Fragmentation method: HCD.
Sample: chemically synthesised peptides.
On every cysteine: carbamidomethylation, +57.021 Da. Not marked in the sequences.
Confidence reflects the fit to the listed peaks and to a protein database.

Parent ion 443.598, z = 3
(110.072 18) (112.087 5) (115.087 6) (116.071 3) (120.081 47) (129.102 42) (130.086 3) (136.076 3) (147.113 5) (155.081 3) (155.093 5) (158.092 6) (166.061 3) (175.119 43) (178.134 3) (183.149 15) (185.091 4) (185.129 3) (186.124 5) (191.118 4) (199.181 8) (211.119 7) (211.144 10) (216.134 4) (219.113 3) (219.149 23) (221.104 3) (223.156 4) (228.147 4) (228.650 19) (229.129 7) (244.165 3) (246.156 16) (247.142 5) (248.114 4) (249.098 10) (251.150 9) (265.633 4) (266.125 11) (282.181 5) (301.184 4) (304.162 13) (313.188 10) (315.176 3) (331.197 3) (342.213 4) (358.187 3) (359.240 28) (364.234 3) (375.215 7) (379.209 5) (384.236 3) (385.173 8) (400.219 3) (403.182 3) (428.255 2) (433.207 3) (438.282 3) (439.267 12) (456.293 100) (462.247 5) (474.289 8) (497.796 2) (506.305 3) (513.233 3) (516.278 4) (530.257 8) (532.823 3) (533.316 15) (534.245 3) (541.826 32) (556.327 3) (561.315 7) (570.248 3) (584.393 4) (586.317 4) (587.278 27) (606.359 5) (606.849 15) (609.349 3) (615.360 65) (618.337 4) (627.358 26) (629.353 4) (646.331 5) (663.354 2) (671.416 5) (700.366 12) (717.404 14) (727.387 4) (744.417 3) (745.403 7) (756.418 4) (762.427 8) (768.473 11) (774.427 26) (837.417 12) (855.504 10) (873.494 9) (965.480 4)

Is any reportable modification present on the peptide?
Negative.

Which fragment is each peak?
m/z 175.119: y1
m/z 246.156: y2
m/z 359.240: y3
m/z 456.293: y4
m/z 228.650: y4²⁺
m/z 584.393: y5
m/z 671.416: y6
m/z 768.473: y7
m/z 855.504: y8
m/z 428.255: y8²⁺
m/z 506.305: y9²⁺
m/z 541.826: y10²⁺
m/z 615.360: y11²⁺
m/z 247.142: b2
m/z 561.315: b5
m/z 745.403: b7
m/z 873.494: b8
m/z 158.092: y1-NH3
m/z 228.147: y2-H2O
m/z 342.213: y3-NH3
m/z 438.282: y4-H2O
m/z 439.267: y4-NH3
m/z 497.796: y9-NH3²⁺
m/z 532.823: y10-H2O²⁺
m/z 606.359: y11-H2O²⁺
m/z 606.849: y11-NH3²⁺
m/z 727.387: b7-H2O
m/z 533.316: b10-H2O²⁺
m/z 219.149: a2
m/z 717.404: a7
m/z 183.149: int(PL-CO)
m/z 185.091: int(SP)
m/z 185.129: int(LA)
m/z 191.118: int(FA-CO)
m/z 211.144: int(PL)
m/z 216.134: int(SK)
m/z 219.113: int(FA)
m/z 282.181: int(PLA)
m/z 313.188: int(PSK)
m/z 315.176: int(ARS)
m/z 375.215: int(FAR)
m/z 400.219: int(SPSK)
m/z 462.247: int(FARS)
m/z 112.087: Imm-R-NH3
m/z 120.081: Imm-F

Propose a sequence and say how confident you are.
- VFARSPSKPLAR (confident, 99%)

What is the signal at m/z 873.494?
The peak at m/z 873.494 belongs to b8, i.e. the first 8 residues (VFARSPSK), charge 1+.

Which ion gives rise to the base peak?
m/z 456.293 represents y4, namely the last 4 residues (PLAR), charge 1+.